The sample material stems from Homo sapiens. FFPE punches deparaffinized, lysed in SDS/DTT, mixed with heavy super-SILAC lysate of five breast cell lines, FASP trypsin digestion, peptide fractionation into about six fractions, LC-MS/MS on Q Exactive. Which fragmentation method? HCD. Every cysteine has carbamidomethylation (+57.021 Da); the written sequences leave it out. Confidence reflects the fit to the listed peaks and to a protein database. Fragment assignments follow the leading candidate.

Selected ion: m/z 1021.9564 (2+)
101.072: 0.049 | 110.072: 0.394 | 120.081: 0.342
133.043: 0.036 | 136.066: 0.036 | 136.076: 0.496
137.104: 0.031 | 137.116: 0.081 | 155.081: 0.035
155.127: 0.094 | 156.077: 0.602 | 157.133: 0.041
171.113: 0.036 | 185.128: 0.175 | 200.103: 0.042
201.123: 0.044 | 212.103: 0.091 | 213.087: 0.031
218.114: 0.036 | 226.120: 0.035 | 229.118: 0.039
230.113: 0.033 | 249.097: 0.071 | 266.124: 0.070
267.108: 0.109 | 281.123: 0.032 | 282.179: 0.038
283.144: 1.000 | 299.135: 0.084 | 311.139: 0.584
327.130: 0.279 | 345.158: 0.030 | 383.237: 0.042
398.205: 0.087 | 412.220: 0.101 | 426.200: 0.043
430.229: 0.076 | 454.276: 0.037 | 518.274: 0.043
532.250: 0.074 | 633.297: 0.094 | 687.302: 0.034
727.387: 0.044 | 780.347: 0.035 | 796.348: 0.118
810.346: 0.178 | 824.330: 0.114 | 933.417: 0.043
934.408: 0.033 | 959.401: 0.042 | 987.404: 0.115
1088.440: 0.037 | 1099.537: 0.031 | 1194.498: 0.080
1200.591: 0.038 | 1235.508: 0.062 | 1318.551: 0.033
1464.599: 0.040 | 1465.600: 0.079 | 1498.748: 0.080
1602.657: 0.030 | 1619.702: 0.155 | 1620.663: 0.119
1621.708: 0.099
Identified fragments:
156.077	y1
532.250	y4
633.297	y5
933.417	y7
1194.498	y9
1465.600	y12
1619.702	y14
810.346	y14++
311.139	b2
266.124	y2-H2O
267.108	y2-NH3
1602.657	y14-NH3
283.144	a2
155.081	int. PG
201.123	int. VT
212.103	int. PGG
230.113	int. TQ
327.130	int. PGGD
426.200	int. PGGDV
101.072	immonium Q
110.072	immonium H
120.081	immonium F
133.043	immonium C(cam)
136.076	immonium Y
Proposed peptides:
1) FYIPGGDVTCHYTFTQH	0.99
PTMs: only the fixed ones
Protein: Calcium-binding and coiled-coil domain-containing protein 2 (CALCOCO2, Q13137)
Residues: 31-47
Species: Homo sapiens
Residues the ladder does not order: F1-Y2, P4-G5, G6-V8, T9-C10, H11-Y12, F14-Q16